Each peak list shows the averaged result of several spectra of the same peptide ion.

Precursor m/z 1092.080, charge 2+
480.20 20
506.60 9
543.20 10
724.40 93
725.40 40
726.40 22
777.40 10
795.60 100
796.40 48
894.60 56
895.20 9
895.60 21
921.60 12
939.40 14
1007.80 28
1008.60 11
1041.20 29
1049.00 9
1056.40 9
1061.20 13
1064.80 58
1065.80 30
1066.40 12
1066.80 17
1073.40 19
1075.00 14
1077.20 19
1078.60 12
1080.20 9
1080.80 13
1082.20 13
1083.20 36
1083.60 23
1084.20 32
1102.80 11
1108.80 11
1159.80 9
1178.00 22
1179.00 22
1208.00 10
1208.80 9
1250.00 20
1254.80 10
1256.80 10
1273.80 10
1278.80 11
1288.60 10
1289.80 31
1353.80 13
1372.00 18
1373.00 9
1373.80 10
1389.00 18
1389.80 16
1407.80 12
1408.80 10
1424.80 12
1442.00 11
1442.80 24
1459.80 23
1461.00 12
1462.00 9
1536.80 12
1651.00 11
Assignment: YSIGLNETQLGIVAPFWFK
Probability correct: 90%
PTMs: none
Formula: C106H155N23O27
Matched intensity: 52%
Bond coverage: 8 of 18
Interpreted peaks:
480.20 20 y3
506.60 9 ?
543.20 10 ?
724.40 93 y5
725.40 40 y5 M+1
726.40 22 ?
777.40 10 b7
795.60 100 y6
796.40 48 y6 M+1
894.60 56 y7
895.20 9 ?
895.60 21 ?
921.60 12 ?
939.40 14 ?
1007.80 28 y8
1008.60 11 ?
1041.20 29 ?
1049.00 9 ?
1056.40 9 ?
1061.20 13 ?
1064.80 58 y9
1065.80 30 y9 M+1
1066.40 12 ?
1066.80 17 ?
1073.40 19 ?
1075.00 14 ?
1077.20 19 ?
1078.60 12 ?
1080.20 9 ?
1080.80 13 ?
1082.20 13 ?
1083.20 36 precursor-H2O(2+)
1083.60 23 ?
1084.20 32 ?
1102.80 11 ?
1108.80 11 ?
1159.80 9 b11-NH3 or y10-H2O
1178.00 22 y10
1179.00 22 ?
1208.00 10 ?
1208.80 9 ?
1250.00 20 ?
1254.80 10 ?
1256.80 10 ?
1273.80 10 ?
1278.80 11 ?
1288.60 10 ?
1289.80 31 b12
1353.80 13 ?
1372.00 18 ?
1373.00 9 ?
1373.80 10 ?
1389.00 18 b13 or y12-H2O
1389.80 16 ?
1407.80 12 ?
1408.80 10 ?
1424.80 12 ?
1442.00 11 b14-H2O
1442.80 24 b14-NH3
1459.80 23 b14
1461.00 12 b14 M+1
1462.00 9 ?
1536.80 12 ?
1651.00 11 ?

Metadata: This one is from Danio rerio. Fragmentation: CID. Fragment m/z values are accurate only to about 0.5.